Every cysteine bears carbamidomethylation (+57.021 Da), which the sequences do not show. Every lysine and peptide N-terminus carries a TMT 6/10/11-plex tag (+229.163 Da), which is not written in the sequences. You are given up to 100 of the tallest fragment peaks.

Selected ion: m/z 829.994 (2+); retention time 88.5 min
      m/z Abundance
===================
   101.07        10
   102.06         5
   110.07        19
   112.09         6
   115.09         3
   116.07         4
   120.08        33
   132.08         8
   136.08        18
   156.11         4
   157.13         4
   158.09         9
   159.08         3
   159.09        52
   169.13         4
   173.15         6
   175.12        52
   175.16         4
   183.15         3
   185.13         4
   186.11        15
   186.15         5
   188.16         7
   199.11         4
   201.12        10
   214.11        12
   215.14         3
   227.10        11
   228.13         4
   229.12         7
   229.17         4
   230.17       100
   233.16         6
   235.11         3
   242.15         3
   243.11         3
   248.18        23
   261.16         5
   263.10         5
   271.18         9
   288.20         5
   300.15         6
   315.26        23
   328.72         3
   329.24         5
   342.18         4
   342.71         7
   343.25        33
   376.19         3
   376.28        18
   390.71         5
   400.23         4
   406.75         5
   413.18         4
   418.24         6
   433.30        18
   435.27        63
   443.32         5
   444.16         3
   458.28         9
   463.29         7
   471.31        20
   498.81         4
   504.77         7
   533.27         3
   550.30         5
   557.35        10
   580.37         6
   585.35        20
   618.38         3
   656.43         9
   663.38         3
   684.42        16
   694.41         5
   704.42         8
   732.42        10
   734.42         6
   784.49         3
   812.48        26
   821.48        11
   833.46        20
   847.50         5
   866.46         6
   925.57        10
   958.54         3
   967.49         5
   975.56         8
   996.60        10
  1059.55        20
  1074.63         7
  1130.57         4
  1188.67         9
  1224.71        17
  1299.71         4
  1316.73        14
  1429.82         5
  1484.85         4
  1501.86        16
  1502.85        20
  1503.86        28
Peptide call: LQNVQIALDFLR
Confidence in the match: 99%
Also possible: none in contention
Chemical formula: C73[13C]4H128N19[15N]O20; Backbone bonds with an ion: 11 of 11; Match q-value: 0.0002; Stretches of unproven order: none
Identified fragments: 230.17 is intact tag | 435.27 is y3 | 175.12 is y1 | 343.25 is b1 | 120.08 is Imm-F | 812.48 is b5 | 315.26 is a1 | 471.31 is b2 | 585.35 is b3 | 1224.71 is b9 | 684.42 is b4 | 1316.73 is y11 | 821.48 is precursor-NH3^2 | 925.57 is b6 | 101.07 is Imm-Q | 201.12 is int LD-CO | 996.60 is b7 | 271.18 is y2-NH3 | 158.09 is y1-NH3 | 1188.67 is y10 | 656.43 is a4 | 975.56 is y8 | 229.12 is int LD | 1074.63 is y9 | 418.24 is y3-NH3 | 233.16 is int FL-CO | 734.42 is y6 | 112.09 is Imm-R-NH3 | 300.15 is int ALD | 847.50 is y7 | 550.30 is y4 | 443.32 is a2 | 288.20 is y2 | 261.16 is int FL | 263.10 is int DF | 228.13 is int VQ | 185.13 is int IA | 1299.71 is y11-NH3 | 342.18 is int QNV | 157.13 is int IA-CO | 958.54 is y8-NH3 | 533.27 is y4-NH3 | 376.19 is int LDF | 242.15 is int QI | 663.38 is y5 | 235.11 is int DF-CO | 784.49 is a5 | 243.11 is int QN

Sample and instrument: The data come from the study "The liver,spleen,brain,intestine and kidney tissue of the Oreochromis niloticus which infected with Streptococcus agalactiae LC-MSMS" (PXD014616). The sample material stems from Oreochromis niloticus niloticus. Peptides were generated by digestion with trypsin. The peptide ions were fragmented by HCD; the mass spectrometer was Q Exactive.